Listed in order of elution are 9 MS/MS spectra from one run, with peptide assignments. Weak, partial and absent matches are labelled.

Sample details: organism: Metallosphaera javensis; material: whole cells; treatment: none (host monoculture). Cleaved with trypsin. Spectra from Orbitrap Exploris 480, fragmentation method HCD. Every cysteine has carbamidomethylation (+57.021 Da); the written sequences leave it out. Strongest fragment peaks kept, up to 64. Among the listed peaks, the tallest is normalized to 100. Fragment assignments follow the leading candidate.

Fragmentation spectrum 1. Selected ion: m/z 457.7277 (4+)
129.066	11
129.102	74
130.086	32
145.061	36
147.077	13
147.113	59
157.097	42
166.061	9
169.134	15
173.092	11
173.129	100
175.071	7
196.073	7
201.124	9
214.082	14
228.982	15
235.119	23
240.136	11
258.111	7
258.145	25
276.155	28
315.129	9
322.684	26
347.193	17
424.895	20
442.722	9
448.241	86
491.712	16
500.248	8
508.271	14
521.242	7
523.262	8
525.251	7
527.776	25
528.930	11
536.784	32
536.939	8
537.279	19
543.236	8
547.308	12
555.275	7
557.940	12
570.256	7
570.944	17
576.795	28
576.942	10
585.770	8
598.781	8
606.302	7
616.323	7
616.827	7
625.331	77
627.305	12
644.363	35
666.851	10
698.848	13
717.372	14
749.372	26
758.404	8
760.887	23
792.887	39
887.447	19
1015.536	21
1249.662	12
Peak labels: {"147.113": "y1", "276.155": "y2", "347.193": "y3", "448.241": "y4", "547.308": "y5", "644.363": "y6", "322.684": "y6^2", "758.404": "y7", "887.447": "y8", "1015.536": "y9", "508.271": "y9^2", "1249.662": "y11", "625.331": "y11^2", "698.848": "y12^2", "749.372": "y13^2", "792.887": "y14^2", "528.930": "y14^3", "557.940": "y15^3", "576.942": "y16^3", "157.097": "b2", "130.086": "y1-NH3", "258.145": "y2-H2O", "616.323": "y11-H2O^2", "666.851": "y12-CH4SO^2", "717.372": "y13-CH4SO^2", "760.887": "y14-CH4SO^2", "129.102": "a2", "145.061": "int(GS)", "147.077": "int(SS-CO)", "173.092": "int(TA)", "173.129": "int(VT-CO)", "175.071": "int(SS)", "201.124": "int(VT)", "235.119": "int(PH)", "606.302": "int(PHKEN)", "616.827": "y11-H2O^2 iso1"}
Interpretation: VGSSTM[+15.9949]PHKENPVTAEK - 99%
Molecular formula: C76H126N22O28S
Intensity explained: 73%

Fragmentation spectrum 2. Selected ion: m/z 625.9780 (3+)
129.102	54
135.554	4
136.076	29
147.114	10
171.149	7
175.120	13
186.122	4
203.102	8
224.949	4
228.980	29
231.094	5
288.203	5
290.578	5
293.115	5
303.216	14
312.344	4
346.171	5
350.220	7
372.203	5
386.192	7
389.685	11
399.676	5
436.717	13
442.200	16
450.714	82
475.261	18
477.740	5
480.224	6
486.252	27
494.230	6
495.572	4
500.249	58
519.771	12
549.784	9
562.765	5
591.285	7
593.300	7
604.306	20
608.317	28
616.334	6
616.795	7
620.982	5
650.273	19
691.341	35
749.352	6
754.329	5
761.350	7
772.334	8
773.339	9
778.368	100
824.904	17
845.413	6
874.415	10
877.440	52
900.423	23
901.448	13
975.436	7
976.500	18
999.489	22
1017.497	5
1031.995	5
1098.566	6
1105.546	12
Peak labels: {"147.114": "y1", "303.216": "y2", "475.261": "y4", "604.306": "y5", "691.341": "y6", "346.171": "y6^2", "778.368": "y7", "389.685": "y7^2", "877.440": "y8", "874.415": "y15^2", "999.489": "b8", "500.249": "b8^2", "1098.566": "b9", "549.784": "b9^2", "593.300": "b10^2", "129.102": "y1-H2O", "761.350": "y7-NH3", "293.115": "int(YE)", "136.076": "immonium Y"}
Interpretation: KVDNHYEIVSSEGDRK - 50% / KVDNHYEVISSEGDRK - 20%

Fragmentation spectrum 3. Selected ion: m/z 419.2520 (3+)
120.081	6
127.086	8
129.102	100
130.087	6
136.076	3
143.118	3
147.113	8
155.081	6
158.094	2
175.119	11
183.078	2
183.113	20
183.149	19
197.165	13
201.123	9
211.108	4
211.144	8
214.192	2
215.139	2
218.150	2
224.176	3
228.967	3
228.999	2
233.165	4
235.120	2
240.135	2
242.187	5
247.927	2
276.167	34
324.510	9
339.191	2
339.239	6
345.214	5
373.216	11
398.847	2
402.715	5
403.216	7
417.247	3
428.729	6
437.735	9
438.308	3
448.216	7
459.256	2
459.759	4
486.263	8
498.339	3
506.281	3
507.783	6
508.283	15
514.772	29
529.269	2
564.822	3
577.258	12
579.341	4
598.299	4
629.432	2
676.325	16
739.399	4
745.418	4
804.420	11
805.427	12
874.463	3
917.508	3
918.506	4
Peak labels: {"175.119": "y1", "276.167": "y2", "448.216": "y4", "577.258": "y5", "676.325": "y6", "804.420": "y7", "402.715": "y7^2", "917.508": "y8", "459.256": "y8^2", "507.783": "y9^2", "242.187": "b2", "339.239": "b3", "158.094": "y1-NH3", "224.176": "b2-H2O", "218.150": "b4-NH3^2", "214.192": "a2", "438.308": "int(PLKV)"}
Interpretation: KIPLKVEGDTR - 99%
Molecular formula: C55H98N16O17
Intensity explained: 25%

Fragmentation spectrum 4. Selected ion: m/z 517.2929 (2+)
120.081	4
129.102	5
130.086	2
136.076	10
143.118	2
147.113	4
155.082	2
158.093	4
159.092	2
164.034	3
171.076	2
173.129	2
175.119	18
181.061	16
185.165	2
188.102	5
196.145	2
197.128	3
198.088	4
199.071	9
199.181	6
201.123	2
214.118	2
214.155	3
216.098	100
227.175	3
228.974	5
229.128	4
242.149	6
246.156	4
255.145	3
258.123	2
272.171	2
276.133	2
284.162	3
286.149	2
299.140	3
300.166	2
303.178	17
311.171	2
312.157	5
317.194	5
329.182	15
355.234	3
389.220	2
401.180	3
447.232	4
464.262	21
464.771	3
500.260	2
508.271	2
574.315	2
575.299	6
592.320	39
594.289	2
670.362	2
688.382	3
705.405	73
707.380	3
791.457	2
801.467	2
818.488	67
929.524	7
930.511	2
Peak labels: {"175.119": "y1", "246.156": "y2", "317.194": "y3", "464.262": "y4", "592.320": "y5", "705.405": "y6", "818.488": "y7", "216.098": "b2", "329.182": "b3", "158.093": "y1-NH3", "229.128": "y2-NH3", "300.166": "y3-NH3", "447.232": "y4-NH3", "575.299": "y5-NH3", "688.382": "y6-NH3", "801.467": "y7-NH3", "929.524": "y8-NH3", "198.088": "b2-H2O", "199.071": "b2-NH3", "311.171": "b3-H2O", "312.157": "b3-NH3", "188.102": "a2", "199.181": "int(IL-CO)", "214.155": "int(QI-CO)", "227.175": "int(IL)", "242.149": "int(QI)", "276.133": "int(QF)", "355.234": "int(QIL)", "389.220": "int(LQF)", "120.081": "immonium F"}
Interpretation: SQILQFAAR - 99%
Molecular formula: C46H76N14O13
Intensity explained: 78%

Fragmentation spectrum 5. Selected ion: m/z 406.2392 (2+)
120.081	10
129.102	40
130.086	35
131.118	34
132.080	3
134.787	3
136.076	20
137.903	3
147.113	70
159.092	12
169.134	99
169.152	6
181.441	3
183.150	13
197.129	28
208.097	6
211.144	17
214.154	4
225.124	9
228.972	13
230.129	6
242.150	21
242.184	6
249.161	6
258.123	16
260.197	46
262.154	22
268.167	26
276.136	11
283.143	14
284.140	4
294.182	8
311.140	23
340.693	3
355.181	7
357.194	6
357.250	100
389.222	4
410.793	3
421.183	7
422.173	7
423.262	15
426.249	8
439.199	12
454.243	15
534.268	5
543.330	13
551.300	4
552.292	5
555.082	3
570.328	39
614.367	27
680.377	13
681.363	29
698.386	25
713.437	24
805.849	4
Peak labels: {"260.197": "y2", "423.262": "y3", "276.136": "b3", "389.222": "b4", "552.292": "b5", "680.377": "b6", "340.693": "b6^2", "258.123": "b3-H2O", "534.268": "b5-H2O", "120.081": "immonium F", "136.076": "immonium Y"}
Interpretation: GFALYKL - 85%
Molecular formula: C41H62N8O9
Intensity explained: 15%

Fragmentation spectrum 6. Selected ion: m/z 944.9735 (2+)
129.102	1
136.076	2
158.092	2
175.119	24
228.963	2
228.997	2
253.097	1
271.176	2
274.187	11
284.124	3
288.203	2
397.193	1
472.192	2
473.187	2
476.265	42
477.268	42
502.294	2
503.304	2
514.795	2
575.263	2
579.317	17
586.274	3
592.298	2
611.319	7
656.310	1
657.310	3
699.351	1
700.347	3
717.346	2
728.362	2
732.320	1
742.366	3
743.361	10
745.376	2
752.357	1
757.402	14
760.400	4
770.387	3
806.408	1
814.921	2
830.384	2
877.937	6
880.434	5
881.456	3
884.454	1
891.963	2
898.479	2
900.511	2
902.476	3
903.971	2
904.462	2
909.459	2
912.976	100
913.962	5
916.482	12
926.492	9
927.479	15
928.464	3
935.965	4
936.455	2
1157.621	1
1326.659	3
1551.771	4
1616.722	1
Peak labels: {"175.119": "y1", "274.187": "y2", "514.795": "y9^2", "1157.621": "y10", "579.317": "y10^2", "757.402": "y14^2", "814.921": "y15^2", "732.320": "b7", "158.092": "y1-NH3", "728.362": "y6-NH3", "898.479": "y8-NH3", "1326.659": "y12-NH3", "806.408": "y15-NH3^2", "1551.771": "b15-CH4SO", "912.976": "precursor-CH4SO^2", "935.965": "precursor-H2O^2", "936.455": "precursor-NH3^2"}
Interpretation: LM[+15.9949]DAVADELGLGREEVR - 90%
Molecular formula: C78H133N23O29S
Intensity explained: 45%

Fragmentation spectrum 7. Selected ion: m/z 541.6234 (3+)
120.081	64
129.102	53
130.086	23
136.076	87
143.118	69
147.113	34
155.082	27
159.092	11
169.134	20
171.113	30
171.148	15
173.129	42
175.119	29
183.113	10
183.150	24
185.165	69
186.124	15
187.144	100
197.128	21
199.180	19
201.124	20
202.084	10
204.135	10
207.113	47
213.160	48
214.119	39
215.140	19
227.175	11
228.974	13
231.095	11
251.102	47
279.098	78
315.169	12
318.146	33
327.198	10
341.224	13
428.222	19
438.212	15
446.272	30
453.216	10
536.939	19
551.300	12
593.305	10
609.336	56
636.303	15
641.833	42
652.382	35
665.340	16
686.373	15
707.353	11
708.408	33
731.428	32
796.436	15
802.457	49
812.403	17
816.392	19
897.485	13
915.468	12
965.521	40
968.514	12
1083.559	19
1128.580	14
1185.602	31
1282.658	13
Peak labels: {"175.119": "y1", "446.272": "y4", "609.336": "y5", "708.408": "y6", "816.392": "b8", "915.468": "b9", "136.076": "immonium Y"}
Interpretation: ALKDAGMEVVYTGLR - 90%
Molecular formula: C71H119N19O22S
Intensity explained: 15%
Looks chimeric with: IVMPGYYASFRPPK/3 at m/z 542.62, with y1 147.113, b2 213.160, y7 802.457, y8 965.521, y9 1128.580, y10 1185.602, y11 1282.658

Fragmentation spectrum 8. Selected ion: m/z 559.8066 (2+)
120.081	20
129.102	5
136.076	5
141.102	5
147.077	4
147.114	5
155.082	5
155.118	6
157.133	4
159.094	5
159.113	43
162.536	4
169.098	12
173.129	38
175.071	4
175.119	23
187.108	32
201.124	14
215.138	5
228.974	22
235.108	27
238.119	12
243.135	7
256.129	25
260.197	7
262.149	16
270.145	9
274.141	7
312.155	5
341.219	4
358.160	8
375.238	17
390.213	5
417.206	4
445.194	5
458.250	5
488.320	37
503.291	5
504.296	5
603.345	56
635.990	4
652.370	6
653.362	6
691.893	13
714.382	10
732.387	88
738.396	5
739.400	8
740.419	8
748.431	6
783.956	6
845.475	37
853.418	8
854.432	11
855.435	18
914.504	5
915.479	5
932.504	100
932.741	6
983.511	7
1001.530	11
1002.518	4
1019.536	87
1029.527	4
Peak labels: {"175.119": "y1", "262.149": "y2", "375.238": "y3", "488.320": "y4", "603.345": "y5", "732.387": "y6", "845.475": "y7", "932.504": "y8", "1019.536": "y9", "187.108": "b2", "274.141": "b3", "714.382": "y6-H2O", "914.504": "y8-H2O", "915.479": "y8-NH3", "1001.530": "y9-H2O", "1002.518": "y9-NH3", "169.098": "b2-H2O", "256.129": "b3-H2O", "159.113": "a2", "147.077": "int(SS-CO)", "173.129": "int(SL-CO)", "175.071": "int(SS)", "201.124": "int(SL)", "215.138": "int(LE-CO)", "243.135": "int(LE)", "358.160": "int(LED)", "445.194": "int(SLED)"}
Interpretation: VSSLEDLLSR - 99%
Molecular formula: C47H83N13O18
Intensity explained: 71%

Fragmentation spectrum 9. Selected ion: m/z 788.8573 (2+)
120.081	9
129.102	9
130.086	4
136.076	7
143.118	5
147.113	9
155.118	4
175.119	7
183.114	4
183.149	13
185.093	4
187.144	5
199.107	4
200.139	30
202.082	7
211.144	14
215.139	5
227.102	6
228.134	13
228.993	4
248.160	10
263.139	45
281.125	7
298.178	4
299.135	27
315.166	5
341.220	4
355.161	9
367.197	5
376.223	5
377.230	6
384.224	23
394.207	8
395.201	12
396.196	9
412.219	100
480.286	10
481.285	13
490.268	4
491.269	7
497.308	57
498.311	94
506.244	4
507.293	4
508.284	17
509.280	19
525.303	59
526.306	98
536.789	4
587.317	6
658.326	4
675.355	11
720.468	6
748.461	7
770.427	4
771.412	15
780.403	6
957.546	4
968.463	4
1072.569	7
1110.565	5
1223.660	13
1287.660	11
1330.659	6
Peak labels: {"175.119": "y1", "490.268": "y4", "587.317": "y5", "120.081": "immonium F", "136.076": "immonium Y"}
Interpretation: NEFSYWYPLDSR - 90%
Molecular formula: C74H97N17O22
Intensity explained: 3%